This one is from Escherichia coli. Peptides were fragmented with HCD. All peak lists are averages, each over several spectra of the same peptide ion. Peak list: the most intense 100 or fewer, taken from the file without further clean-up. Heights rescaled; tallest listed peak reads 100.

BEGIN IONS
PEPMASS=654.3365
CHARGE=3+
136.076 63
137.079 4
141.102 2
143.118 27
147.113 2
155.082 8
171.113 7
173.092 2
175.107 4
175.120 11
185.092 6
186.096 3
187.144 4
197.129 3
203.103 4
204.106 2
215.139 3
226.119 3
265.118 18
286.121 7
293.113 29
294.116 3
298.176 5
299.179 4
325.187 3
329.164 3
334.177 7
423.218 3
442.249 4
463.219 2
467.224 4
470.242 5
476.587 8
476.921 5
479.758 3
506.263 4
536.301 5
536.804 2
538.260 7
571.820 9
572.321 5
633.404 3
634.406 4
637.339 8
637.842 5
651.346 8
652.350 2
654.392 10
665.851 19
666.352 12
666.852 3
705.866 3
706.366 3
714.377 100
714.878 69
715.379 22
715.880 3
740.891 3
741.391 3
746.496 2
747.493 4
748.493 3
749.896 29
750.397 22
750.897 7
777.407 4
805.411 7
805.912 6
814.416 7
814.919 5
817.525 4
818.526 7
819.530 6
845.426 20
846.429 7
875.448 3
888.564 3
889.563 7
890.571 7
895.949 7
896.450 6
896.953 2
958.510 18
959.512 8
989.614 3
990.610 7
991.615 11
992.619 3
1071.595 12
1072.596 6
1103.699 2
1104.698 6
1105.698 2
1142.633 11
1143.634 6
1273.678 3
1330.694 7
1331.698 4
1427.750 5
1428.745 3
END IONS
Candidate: GIYEAPGMALLH[+57.0215]IAYER
Match confidence: very strong, 99%
Modified residues: carbamidomethylation on H12 | Calculated mass: 1959.9877 Da | Organism: Escherichia coli | Stretches of unproven order: G1-I2, Y15-E16
Peaks accounted for:
mz,ion
714.38,y12^2
714.88,y12^2 13C
136.08,immonium Y
293.11,YE internal
749.90,y13^2
143.12,a2
750.40,y13^2 13C
715.38,y12^2 13C2
845.43,y6
665.85,y11^2
958.51,y7
265.12,YE-CO internal
1071.60,y8
666.35,y11^2 13C
1142.63,y9
175.12,y1
571.82,y9^2
155.08,PG internal
959.51,y7 13C
637.34,y10^2
651.35,y5
538.26,y4
750.90,y13^2 13C2
1330.69,y11
286.12,PGM internal
846.43,y6 13C
171.11,b2
334.18,b3
895.95,y15^2
805.41,y14-H2O^2
814.42,y14^2
896.45,y15^2 13C
1143.63,y9 13C
1072.60,y8 13C
805.91,y14-H2O^2 13C
1427.75,y12
470.24,PGMAL internal
572.32,y9^2 13C
536.30,y8^2
814.92,y14^2 13C
637.84,y10^2 13C
1331.70,y11 13C
137.08,immonium Y 13C
467.22,y3
1428.75,y12 13C
666.85,y11^2 13C2
705.87,y12-NH3^2
226.12,APG internal
294.12,YE internal 13C
715.88,y12^2 13C3
479.76,y7^2
706.37,y12-NH3^2 13C
423.22,y6^2
740.89,y13-H2O^2
1273.68,y10
741.39,y13-H2O^2 13C
896.95,y15^2 13C2
463.22,b4
536.80,y8^2 13C
652.35,y5 13C